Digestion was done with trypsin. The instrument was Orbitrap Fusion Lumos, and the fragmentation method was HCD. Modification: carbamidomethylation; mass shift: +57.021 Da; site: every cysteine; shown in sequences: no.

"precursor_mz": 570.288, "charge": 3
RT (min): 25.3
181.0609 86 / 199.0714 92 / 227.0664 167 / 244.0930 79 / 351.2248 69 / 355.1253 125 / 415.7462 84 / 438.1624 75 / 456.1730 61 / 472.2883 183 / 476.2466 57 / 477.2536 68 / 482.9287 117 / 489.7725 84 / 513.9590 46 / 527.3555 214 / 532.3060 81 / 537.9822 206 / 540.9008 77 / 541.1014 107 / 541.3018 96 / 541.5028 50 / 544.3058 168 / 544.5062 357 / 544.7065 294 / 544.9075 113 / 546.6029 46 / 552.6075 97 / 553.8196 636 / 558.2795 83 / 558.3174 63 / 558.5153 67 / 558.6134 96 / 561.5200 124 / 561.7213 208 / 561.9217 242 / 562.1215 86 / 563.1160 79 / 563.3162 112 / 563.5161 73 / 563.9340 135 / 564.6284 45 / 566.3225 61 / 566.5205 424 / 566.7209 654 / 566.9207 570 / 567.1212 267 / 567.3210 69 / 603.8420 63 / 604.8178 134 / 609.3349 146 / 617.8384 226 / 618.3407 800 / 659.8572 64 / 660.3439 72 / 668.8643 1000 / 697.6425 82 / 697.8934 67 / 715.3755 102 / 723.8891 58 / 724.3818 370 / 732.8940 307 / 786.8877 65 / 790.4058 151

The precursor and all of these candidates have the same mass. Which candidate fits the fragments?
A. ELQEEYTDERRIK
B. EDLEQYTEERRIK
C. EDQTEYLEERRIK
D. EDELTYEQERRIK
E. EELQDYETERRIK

Candidate C, EDQTEYLEERRIK.

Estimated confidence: 99%
Peak identities:
  351.2248 y(5)^2
  415.7462 y(6)^2
  472.2883 y(7)^2
  553.8196 y(8)^2
  618.3407 y(9)^2
  668.8643 y(10)^2
  732.8940 y(11)^2
  790.4058 y(12)^2
  609.3349 y(9)-18^2
  659.8572 y(10)-18^2
  723.8891 y(11)-18^2
  724.3818 y(11)-17^2
  227.0664 b(2)-18
  355.1253 b(3)-18
  456.1730 b(4)-18